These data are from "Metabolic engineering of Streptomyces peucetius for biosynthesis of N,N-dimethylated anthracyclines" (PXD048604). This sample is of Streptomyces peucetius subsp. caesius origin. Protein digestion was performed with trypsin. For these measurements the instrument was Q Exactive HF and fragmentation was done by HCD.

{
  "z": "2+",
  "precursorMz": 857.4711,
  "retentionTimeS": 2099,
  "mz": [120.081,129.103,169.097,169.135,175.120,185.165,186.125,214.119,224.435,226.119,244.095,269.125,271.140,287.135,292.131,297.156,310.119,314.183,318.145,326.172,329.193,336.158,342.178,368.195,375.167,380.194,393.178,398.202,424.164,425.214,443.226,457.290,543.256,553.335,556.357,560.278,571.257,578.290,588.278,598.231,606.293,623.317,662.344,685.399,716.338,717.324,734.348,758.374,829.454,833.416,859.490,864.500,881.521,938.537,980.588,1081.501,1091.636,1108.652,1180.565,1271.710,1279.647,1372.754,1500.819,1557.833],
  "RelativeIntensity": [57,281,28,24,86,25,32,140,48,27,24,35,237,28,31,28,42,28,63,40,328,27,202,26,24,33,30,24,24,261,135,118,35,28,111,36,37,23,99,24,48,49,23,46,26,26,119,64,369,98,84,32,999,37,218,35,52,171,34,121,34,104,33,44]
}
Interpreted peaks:
| m/z | ion |
|---|---|
| 881.521 | y8 |
| 329.193 | y3 |
| 129.103 | a1 |
| 425.214 | b5-H2O |
| 271.140 | b3 |
| 980.588 | y9 |
| 342.178 | b4 |
| 1108.652 | y10 |
| 214.119 | b2 |
| 443.226 | b5 |
| 1271.710 | y11 |
| 734.348 | b7 |
| 457.290 | y4 |
| 556.357 | y5 |
| 1372.754 | y12 |
| 588.278 | b6-H2O |
| 833.416 | b8 |
| 175.120 | y1 |
| 318.145 | internal-ATY-H2O |
| 606.293 | b6 |
| 685.399 | y6 |
| 1557.833 | y15 |
| 326.172 | internal-PVE |
| 1500.819 | y14 |
| 864.500 | y8-NH3 |
| 186.125 | a2 |
| 292.131 | internal-YQ |
| 393.178 | internal-TYQ |
| 553.335 | internal-PVEVK |
| 287.135 | internal-GGAT |
| 314.183 | a4 |
| 336.158 | internal-ATY |
| 716.338 | b7-H2O |
| 717.324 | b7-NH3 |
| 375.167 | internal-TYQ-H2O |
| 578.290 | a6 |
Likeliest peptide: [Carbamidomethyl]-VGGATYQVPVEVKPGR
Estimated probability: 90%
PTMs: carbamidomethylation on the N-terminus; Intensity explained: 77%; Backbone bonds with an ion: 13 of 15; Observed mass: 1712.928 Da